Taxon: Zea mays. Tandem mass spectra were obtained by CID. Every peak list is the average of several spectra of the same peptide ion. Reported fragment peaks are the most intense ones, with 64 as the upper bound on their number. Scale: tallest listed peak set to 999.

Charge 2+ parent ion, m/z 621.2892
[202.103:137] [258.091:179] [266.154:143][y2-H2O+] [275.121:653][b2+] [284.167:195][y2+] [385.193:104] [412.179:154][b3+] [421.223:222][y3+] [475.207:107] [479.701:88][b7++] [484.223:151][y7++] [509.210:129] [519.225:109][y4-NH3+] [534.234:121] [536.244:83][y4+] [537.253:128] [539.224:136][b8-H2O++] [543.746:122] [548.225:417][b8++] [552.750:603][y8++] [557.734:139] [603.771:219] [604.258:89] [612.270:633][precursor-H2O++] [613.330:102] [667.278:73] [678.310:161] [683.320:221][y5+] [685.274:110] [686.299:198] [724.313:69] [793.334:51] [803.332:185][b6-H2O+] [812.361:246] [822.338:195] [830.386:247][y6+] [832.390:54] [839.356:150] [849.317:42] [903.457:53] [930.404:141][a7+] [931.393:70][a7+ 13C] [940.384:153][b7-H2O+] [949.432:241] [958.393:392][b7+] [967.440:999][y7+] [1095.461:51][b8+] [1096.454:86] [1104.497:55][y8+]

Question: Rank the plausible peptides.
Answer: HHHFFN[+0.9840]HHK (prob. 99%)

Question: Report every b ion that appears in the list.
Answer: b2, b3, b7 and b8.

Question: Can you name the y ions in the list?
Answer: y2, y3, y4, y5, y6, y7 and y8.